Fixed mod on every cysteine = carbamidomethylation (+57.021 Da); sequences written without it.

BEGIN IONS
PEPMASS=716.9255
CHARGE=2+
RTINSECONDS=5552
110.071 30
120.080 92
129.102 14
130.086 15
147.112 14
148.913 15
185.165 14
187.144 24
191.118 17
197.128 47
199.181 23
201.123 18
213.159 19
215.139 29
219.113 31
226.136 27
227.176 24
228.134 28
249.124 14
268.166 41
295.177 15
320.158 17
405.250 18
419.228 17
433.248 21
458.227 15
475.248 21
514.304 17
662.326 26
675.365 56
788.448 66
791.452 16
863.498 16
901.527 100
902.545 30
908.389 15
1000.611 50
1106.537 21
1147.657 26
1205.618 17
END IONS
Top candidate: LTAFVLISLQEAK (confidence 0.99)
Monoisotopic mass: 1431.8337 Da
Matched intensity: 76%
Cleavages seen: 8 of 12
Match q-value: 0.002
Source protein: Complement C3 (C3, P01024)
Neutral mass: 1431.836 Da
Order not shown by the fragments: L1-T2, S8-L9, Q10-A12
What each peak is: 120.08 (F immonium), 129.10 (y1-18), 130.09 (y1-17), 147.11 (y1), 185.17 (VL-28 internal), 187.14 (a2), 191.12 (AF-28 internal), 197.13 (b2-18), 199.18 (LI-28 internal), 201.12 (y2-17), 213.16 (VL internal), 215.14 (b2), 219.11 (AF internal), 227.18 (LI internal), 268.17 (b3-18), 320.16 (TAF internal), 405.25 (a4), 419.23 (TAFV internal), 433.25 (b4), 458.23 (y4-17), 475.25 (y4), 514.30 (b5-18), 675.37 (y6), 788.45 (y7), 901.53 (y8), 1000.61 (y9), 1147.66 (y10)

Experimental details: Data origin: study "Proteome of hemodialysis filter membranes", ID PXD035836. Biological source: Homo sapiens. Proteins adsorbed to used hemodialysis filter membranes from end-stage renal disease patients were eluted with a chaotropic buffer and characterised by shotgun proteomics to define a core membrane-bound proteome. The design covers inter-patient variability (one dialyzer per patient, helixone versus standard polysulfone membranes) and intra-patient stability (four dialyzers of one patient over 10 days). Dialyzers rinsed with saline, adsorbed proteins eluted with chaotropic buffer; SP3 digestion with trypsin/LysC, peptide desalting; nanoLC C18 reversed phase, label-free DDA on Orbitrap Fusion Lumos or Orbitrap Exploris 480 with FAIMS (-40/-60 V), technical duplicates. Sample details: material: hemodialysis membrane eluate; clinical group: end stage renal disease; treatment: hemodialysis; extract: chaotropic buffer elution; time: day 9; method: Orbitrap Exploris 480 with FAIMS. The protease used was trypsin. These are HCD spectra.